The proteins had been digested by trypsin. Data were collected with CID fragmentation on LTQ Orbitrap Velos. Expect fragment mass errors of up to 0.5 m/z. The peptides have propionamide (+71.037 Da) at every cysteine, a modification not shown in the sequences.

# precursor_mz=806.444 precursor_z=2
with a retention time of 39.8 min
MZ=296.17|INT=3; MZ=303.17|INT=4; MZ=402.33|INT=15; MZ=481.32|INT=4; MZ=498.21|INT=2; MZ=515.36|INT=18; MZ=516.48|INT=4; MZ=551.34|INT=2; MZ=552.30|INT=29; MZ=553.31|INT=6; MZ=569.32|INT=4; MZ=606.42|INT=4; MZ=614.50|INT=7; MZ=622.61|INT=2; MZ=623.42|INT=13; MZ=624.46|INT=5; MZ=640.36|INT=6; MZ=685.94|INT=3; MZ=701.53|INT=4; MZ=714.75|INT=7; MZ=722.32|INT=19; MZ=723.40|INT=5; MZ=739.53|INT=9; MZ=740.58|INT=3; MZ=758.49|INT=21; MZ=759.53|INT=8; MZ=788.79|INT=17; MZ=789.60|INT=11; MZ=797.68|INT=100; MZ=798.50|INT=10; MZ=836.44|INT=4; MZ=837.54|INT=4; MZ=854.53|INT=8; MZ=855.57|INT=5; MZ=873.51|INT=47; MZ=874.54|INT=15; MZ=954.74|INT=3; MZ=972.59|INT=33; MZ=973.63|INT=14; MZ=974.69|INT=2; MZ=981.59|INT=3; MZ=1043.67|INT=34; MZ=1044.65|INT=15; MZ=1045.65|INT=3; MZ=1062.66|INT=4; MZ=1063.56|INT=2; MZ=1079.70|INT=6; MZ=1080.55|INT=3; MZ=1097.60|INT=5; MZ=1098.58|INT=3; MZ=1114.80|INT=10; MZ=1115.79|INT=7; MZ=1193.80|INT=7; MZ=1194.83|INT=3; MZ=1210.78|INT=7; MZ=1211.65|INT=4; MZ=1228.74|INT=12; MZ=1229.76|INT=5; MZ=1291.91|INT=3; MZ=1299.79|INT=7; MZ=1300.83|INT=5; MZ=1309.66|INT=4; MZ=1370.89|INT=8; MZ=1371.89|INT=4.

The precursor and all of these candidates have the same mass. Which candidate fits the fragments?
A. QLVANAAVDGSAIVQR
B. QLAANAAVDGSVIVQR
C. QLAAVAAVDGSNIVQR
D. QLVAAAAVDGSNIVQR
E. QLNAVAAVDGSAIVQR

B: QLAANAAVDGSVIVQR.

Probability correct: 0.99
Fragment annotation: b3-NH3 = 296.17; y2 = 303.17; y3 = 402.33; b5-NH3 = 481.32; y4 = 515.36; y4 13C = 516.48; b6-H2O = 551.34; b6-NH3 = 552.30; b6-NH3 13C = 553.31; b6 = 569.32; y5 = 614.50; b7-NH3 = 623.42; b7-NH3 13C = 624.46; b7 = 640.36; y14++ = 685.94; y6 = 701.53; b8 = 739.53; y7 = 758.49; y7 13C = 759.53; prec-H2O++ = 797.68; b9-H2O = 836.44; b9-NH3 = 837.54; b9 = 854.53; y8 = 873.51; y8 13C = 874.54; y9 = 972.59; y9 13C = 973.63; b11-NH3 = 981.59; y10 = 1043.67; y10 13C = 1044.65; b12-H2O = 1079.70; b12 = 1097.60; b12 13C = 1098.58; y11 = 1114.80; y11 13C = 1115.79; y12 = 1228.74; y12 13C = 1229.76; b14-H2O = 1291.91; y13 = 1299.79; y13 13C = 1300.83; b14 = 1309.66; y14 = 1370.89; y14 13C = 1371.89